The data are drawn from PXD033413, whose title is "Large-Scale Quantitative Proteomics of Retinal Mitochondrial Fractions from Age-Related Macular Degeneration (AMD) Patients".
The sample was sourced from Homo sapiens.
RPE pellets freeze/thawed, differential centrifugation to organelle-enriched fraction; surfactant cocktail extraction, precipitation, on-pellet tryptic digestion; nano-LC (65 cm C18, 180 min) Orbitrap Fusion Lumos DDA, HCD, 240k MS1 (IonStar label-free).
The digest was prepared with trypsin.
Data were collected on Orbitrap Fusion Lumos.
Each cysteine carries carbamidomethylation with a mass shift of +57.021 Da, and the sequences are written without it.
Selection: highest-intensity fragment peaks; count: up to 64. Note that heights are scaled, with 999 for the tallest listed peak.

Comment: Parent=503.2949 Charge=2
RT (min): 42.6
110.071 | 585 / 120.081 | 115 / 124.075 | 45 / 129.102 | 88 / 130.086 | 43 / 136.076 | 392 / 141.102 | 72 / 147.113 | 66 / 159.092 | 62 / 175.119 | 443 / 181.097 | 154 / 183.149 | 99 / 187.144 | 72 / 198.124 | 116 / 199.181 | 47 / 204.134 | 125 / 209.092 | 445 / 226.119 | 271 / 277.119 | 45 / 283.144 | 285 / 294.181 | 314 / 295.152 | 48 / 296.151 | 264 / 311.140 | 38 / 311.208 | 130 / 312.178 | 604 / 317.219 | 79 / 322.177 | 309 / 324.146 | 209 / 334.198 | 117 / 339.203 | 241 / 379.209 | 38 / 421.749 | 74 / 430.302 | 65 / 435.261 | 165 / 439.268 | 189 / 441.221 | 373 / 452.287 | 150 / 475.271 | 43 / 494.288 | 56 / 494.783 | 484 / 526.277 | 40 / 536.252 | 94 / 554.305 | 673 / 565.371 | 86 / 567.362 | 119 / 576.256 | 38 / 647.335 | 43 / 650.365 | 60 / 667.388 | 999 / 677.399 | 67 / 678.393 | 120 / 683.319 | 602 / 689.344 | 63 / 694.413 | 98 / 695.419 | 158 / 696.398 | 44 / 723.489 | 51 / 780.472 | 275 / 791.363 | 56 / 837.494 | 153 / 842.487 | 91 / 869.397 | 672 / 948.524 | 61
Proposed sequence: PQILEIHR
Confidence: low, 60%
Other possibilities: PIQLEIHR (very low, 10%); something unlisted (very low, 30%)
The peaks leave doubt about the order of one residue pair.
Interpreted peaks (best match):
* 175.119 = y(1)+
* 312.178 = y(2)+
* 554.305 = y(4)+
* 667.388 = y(5)+
* 334.198 = y(5)++
* 780.472 = y(6)+
* 226.119 = b(2)+
* 339.203 = b(3)+
* 452.287 = b(4)+
* 694.413 = b(6)+
* 295.152 = y(2)-NH3+
* 650.365 = y(5)-NH3+
* 209.092 = b(2)-NH3+
* 322.177 = b(3)-NH3+
* 435.261 = b(4)-NH3+
* 198.124 = a(2)+
* 311.208 = a(3)+
* 494.288 = prec-H2O++
* 494.783 = prec-NH3++
* 110.071 = imm(H)